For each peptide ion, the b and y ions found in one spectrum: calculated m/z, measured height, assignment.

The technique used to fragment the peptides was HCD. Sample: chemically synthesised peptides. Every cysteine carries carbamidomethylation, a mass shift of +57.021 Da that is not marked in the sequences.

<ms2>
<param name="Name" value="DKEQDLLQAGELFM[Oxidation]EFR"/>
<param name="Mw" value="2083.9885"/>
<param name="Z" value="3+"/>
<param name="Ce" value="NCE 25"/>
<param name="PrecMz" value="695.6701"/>
<masses>175.119 226.119 244.129 299.636 308.632 322.187 365.174 373.171 373.172 421.716 429.713 451.230 485.746 494.234 501.230 521.264 522.745 549.775 558.263 598.265 614.296 616.257 622.292 670.838 678.834 729.341 735.376 744.372 745.334 792.890 817.890 842.425 856.919 858.418 882.411 921.441 955.946 970.484 987.460 1041.521 1044.482 1098.543 1115.519 1227.585 1243.578 1340.669 1356.662 1487.738</masses>
<heights>15.3 4.1 5.8 2.2 1.1 18.8 7.1 31.2 31.2 19.9 30.1 20.6 26.9 4.2 10.2 25.5 11.3 10.6 15.6 45.0 26.2 14.9 14.4 7.1 6.1 47.4 1.1 2.7 100.0 0.2 1.5 41.2 0.2 43.8 0.9 0.4 0.5 23.5 16.4 10.7 47.2 6.0 34.9 19.3 6.3 4.8 0.3 0.4</heights>
<ion>"y1" "y3^2" "b2" "y4^2" "b5^2" "y2" "b6^2" "y5^2" "b3" "b7^2" "y6^2" "y3" "b8^2" "y7^2" "b4" "b9^2" "y8^2" "b10^2" "y9^2" "y4" "b11^2" "b5" "y10^2" "b12^2" "y11^2" "b6" "y12^2" "b13^2" "y5" "y13^2" "b14^2" "b7" "y14^2" "y6" "b15^2" "y15^2" "b16^2" "b8" "y7" "b9" "y8" "b10" "y9" "b11" "y10" "b12" "y11" "b13"</ion>
</ms2>

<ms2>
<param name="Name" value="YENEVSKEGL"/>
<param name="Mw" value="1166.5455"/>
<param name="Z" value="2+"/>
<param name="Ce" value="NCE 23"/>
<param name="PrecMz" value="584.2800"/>
<masses>132.102 189.123 293.113 318.166 381.206 407.156 438.227 446.261 490.222 502.748 518.733 533.293 536.199 632.361 635.267 722.299 761.404 850.394 875.447 979.437 1004.490 1036.458</masses>
<heights>8.1 16.7 88.4 5.1 0.5 19.9 15.4 17.7 5.5 6.4 11.9 87.2 36.0 61.0 21.4 4.6 21.9 3.4 100.0 13.0 11.8 8.0</heights>
<ion>"y1" "y2" "b2" "y3" "y7^2" "b3" "y8^2" "y4" "b8^2" "y9^2" "b9^2" "y5" "b4" "y6" "b5" "b6" "y7" "b7" "y8" "b8" "y9" "b9"</ion>
</ms2>

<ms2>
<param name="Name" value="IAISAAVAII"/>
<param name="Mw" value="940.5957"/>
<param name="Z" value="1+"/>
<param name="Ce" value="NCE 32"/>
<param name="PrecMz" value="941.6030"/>
<masses>185.128 298.213 385.245 456.282 527.319 626.387 697.424</masses>
<heights>18.6 22.6 12.1 26.0 100.0 63.2 66.7</heights>
<ion>"b2" "b3" "b4" "b5" "b6" "b7" "b8"</ion>
</ms2>

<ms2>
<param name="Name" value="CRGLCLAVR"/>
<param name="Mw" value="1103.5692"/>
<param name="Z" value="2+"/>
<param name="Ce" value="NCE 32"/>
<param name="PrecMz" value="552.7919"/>
<masses>175.119 274.187 317.139 324.141 345.224 380.683 416.202 458.309 487.245 618.339 647.275 731.423 760.359 788.445 831.396 930.465</masses>
<heights>100.0 6.7 14.4 4.8 10.8 12.0 13.1 13.4 7.1 21.4 9.3 14.4 18.4 69.2 44.7 41.8</heights>
<ion>"y1" "y2" "b2" "b5^2" "y3" "b6^2" "b7^2" "y4" "b4" "y5" "b5" "y6" "b6" "y7" "b7" "b8"</ion>
</ms2>

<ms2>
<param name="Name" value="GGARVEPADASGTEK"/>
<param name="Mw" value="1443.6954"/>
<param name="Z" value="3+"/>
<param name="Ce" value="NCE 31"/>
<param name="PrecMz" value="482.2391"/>
<masses>115.050 147.113 171.598 186.087 221.132 261.132 276.155 285.653 334.180 342.188 369.698 377.203 427.212 434.225 438.209 441.257 462.730 521.257 570.299 592.294 665.833 667.352 707.321 738.389 778.358 853.416 875.411 924.453</masses>
<heights>2.4 6.1 1.1 0.6 0.7 0.7 7.5 9.5 40.3 8.4 17.5 5.7 7.0 24.0 16.0 10.2 5.6 47.1 100.0 28.9 1.1 1.1 60.4 13.9 14.1 26.1 10.4 2.7</heights>
<ion>"b2" "y1" "b4^2" "b3" "b5^2" "y5^2" "y2" "b6^2" "b7^2" "b4" "b8^2" "y3" "b9^2" "y4" "y9^2" "b5" "b10^2" "y5" "b6" "y6" "y13^2" "b7" "y7" "b8" "y8" "b9" "y9" "b10"</ion>
</ms2>

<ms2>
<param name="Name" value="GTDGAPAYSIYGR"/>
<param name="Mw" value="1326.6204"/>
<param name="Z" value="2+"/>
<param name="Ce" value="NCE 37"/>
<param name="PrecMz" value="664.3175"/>
<masses>159.076 175.119 232.140 274.103 331.125 395.204 402.162 463.740 499.259 508.288 595.320 758.383 829.420 926.473 997.510 1054.532 1169.559</masses>
<heights>5.0 6.1 3.8 4.9 3.4 7.3 2.7 4.1 0.2 4.6 14.3 20.5 15.4 100.0 3.0 6.6 3.2</heights>
<ion>"b2" "y1" "y2" "b3" "b4" "y3" "b5" "y8^2" "y9^2" "y4" "y5" "y6" "y7" "y8" "y9" "y10" "y11"</ion>
</ms2>

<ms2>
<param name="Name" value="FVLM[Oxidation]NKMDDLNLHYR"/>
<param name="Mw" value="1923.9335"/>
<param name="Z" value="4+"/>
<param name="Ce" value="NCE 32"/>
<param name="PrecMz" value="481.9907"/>
<masses>175.119 238.124 247.144 294.666 338.182 351.688 408.230 475.241 522.578 523.257 560.273 588.325 588.777 593.296 652.824 702.368 709.846 783.364 1045.506 1176.547</masses>
<heights>53.2 27.9 31.9 11.3 68.2 19.0 44.9 100.0 13.1 14.0 55.6 57.2 12.6 12.0 13.3 61.6 11.6 19.5 12.0 14.5</heights>
<ion>"y1" "y3^2" "b2" "y4^2" "y2" "y5^2" "y6^2" "y3" "y12^3" "y8^2" "y13^3" "y4" "y9^2" "y14^3" "y10^2" "y5" "y11^2" "y12^2" "y8" "y9"</ion>
</ms2>

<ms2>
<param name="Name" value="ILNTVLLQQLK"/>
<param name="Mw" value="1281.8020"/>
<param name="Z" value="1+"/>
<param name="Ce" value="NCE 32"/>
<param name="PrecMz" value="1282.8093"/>
<masses>227.175 388.255 442.266 516.314 541.334 629.398 654.419 742.482 767.503 895.561 1023.620 1056.641</masses>
<heights>18.8 27.7 48.2 71.9 100.0 95.6 68.5 76.1 35.6 18.8 32.3 20.7</heights>
<ion>"b2" "y3" "b4" "y4" "b5" "y5" "b6" "y6" "b7" "b8" "b9" "y9"</ion>
</ms2>